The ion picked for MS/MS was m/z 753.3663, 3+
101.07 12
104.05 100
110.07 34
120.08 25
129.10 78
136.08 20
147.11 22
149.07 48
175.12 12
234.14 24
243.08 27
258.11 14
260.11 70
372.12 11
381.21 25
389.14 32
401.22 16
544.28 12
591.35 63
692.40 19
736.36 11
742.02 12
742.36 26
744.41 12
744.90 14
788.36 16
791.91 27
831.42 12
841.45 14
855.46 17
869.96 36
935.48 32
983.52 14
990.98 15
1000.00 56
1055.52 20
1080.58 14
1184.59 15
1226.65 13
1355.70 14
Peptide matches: {"MQEMGVVQEDKQYTPLFSK": 0.99}
Modified residues: none
Calculated mass: 2257.0759 Da
Precursor error: +0.5 ppm
Matched intensity: 78%
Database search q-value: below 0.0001
Neutral mass: 2257.077 Da
Peak identities: 147.11 -> y1, 234.14 -> y2, 381.21 -> y3, 591.35 -> y5, 692.40 -> y6, 855.46 -> y7, 983.52 -> y8, 1226.65 -> y10, 1355.70 -> y11, 742.36 -> y12++, 791.91 -> y13++, 841.45 -> y14++, 869.96 -> y15++, 935.48 -> y16++, 1000.00 -> y17++, 260.11 -> b2, 389.14 -> b3, 129.10 -> y1-H2O, 990.98 -> y17-H2O++, 1055.52 -> y18-NH3++, 243.08 -> b2-NH3, 372.12 -> b3-NH3, 258.11 -> QE internal, 101.07 -> imm(Q), 104.05 -> imm(M), 120.08 -> imm(F), 136.08 -> imm(Y)

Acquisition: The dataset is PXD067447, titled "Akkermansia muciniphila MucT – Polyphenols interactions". Organism: Akkermansia muciniphila ATCC BAA-835. Recorded for this sample: strain: MucT (ATCC BAA-835); material: cells; medium: basal medium; treatment: vehicle control; time: 12 h. The proteins underwent trypsin digestion. Acquisition: HCD on Orbitrap Exploris 480.